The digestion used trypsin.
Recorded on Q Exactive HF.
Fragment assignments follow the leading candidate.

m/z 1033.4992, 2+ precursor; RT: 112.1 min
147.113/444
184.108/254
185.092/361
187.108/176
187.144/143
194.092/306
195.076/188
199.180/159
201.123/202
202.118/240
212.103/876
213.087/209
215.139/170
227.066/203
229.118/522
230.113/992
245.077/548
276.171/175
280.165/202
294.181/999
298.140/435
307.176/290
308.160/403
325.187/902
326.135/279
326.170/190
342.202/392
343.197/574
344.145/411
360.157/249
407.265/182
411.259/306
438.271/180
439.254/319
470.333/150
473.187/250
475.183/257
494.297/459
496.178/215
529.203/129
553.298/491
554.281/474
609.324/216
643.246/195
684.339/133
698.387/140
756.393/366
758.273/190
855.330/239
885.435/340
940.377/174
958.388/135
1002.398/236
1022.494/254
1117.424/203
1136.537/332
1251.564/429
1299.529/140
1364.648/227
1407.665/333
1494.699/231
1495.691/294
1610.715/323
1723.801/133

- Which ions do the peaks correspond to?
  147.113 is y1; 187.144 is internal TL-CO; 201.123 is internal SL; 202.118 is a2; 212.103 is b2-H2O; 213.087 is b2-NH3; 215.139 is internal TL; 229.118 is internal ID; 230.113 is b2; 276.171 is y2-H2O; 294.181 is y2; 325.187 is b3-H2O; 326.170 is b3-NH3; 342.202 is internal LID; 343.197 is b3; 360.157 is internal IDM; 407.265 is y3; 438.271 is b4-H2O; 439.254 is b4-NH3; 475.183 is internal DMID; 494.297 is y4; 496.178 is internal DNHE; 529.203 is internal HEFD; 553.298 is b5-H2O; 554.281 is b5-NH3; 609.324 is y5; 684.339 is b6-H2O; 756.393 is y6; 885.435 is y7; 1022.494 is y8; 1136.537 is y9; 1251.564 is y10; 1364.648 is y11; 1495.691 is y12; 1610.715 is y13; 1723.801 is y14

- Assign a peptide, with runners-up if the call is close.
  QTLIDMIDNHEFDSLFK
Confidence: confident

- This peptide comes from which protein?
  Mannose-6-phosphate isomerase (TMSFP482_25020, A0A5S9I5N8), residues 134 to 150; the same sequence is also encoded elsewhere (other genes: 3).

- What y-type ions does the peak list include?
  y1, y2, y3, y4, y5, y6, y7, y8, y9, y10, y11, y12, y13 and y14.

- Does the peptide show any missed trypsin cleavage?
  Zero missed sites.